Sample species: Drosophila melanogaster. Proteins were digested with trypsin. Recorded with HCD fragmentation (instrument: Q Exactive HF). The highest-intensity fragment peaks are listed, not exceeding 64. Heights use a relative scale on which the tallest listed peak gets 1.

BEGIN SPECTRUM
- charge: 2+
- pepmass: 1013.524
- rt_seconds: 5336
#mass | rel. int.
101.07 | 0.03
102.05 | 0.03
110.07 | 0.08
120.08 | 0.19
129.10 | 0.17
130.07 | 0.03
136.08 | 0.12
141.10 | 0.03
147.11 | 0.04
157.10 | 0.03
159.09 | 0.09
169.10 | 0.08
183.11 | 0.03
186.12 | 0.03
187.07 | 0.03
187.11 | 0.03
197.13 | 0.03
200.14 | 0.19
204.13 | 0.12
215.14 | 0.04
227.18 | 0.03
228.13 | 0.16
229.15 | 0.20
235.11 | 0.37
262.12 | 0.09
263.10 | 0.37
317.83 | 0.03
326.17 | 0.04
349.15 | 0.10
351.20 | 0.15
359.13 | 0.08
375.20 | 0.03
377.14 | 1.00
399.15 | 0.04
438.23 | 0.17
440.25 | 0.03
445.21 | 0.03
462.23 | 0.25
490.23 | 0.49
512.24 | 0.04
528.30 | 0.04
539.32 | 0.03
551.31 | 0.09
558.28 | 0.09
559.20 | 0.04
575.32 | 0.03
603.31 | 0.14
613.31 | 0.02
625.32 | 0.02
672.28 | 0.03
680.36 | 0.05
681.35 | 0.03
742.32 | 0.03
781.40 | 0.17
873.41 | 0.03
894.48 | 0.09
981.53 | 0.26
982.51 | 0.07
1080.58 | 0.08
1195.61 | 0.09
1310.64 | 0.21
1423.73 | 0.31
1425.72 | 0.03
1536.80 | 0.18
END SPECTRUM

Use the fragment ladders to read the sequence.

With a charge of 2+, the precursor at m/z 1013.524 amounts to 2025.033 Da as a neutral molecule.

y series, C-terminal end first, starting from the mass of water plus a proton (19.018):
y1 147.11: +128.09 = K
y2 204.13: +57.02 = G
y3 351.20: +147.07 = F
y4 438.23: +87.03 = S
y5 551.31: +113.08 = L/I
y6 680.36: +129.05 = E
y7 781.40: +101.04 = T
y8 894.48: +113.08 = L/I
y9 981.53: +87.05 = S
y11 1195.61: +214.08 = a gap that could be D + V
y12 1310.64: +115.03 = D
y13 1423.73: +113.09 = L/I
y14 1536.80: +113.07 = L/I
Last y ion to whole peptide (MH+): 489.24 = a gap that this step does not resolve

Beginning at a proton (1.007), read the b ions from the N-terminus:
b2 263.10: +262.09 = a gap that could be D + F, or M + M
b3 377.14: +114.04 = N
b4 490.23: +113.09 = L/I
b5 603.31: +113.08 = L/I

Together the steps give [262.09]NLLLD[214.08]SLTELSFGK, with each open stretch written as its mass. Any L could be I.

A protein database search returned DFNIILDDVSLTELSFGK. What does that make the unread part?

- DF: calculated 262.095, observed 262.09
- DV: calculated 214.095, observed 214.08
The peptide's calculated mass is 2025.031 Da.

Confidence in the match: 0.99
Marked peaks: 147.11 [y1] | 204.13 [y2] | 351.20 [y3] | 438.23 [y4] | 551.31 [y5] | 680.36 [y6] | 781.40 [y7] | 894.48 [y8] | 981.53 [y9] | 1080.58 [y10] | 1195.61 [y11] | 1310.64 [y12] | 1423.73 [y13] | 1536.80 [y14] | 263.10 [b2] | 377.14 [b3] | 490.23 [b4] | 603.31 [b5] | 129.10 [y1-H2O] | 186.12 [y2-H2O] | 187.11 [y2-NH3] | 359.13 [b3-H2O] | 235.11 [a2] | 349.15 [a3] | 462.23 [a4] | 575.32 [a5] | 197.13 [internal-LT-H2O] | 200.14 [internal-NI-CO] | 215.14 [internal-LT] | 227.18 [internal-II] | 228.13 [internal-NI] | 262.12 [internal-FN] | 375.20 [internal-FNI] | 102.05 [imm. E] | 120.08 [imm. F]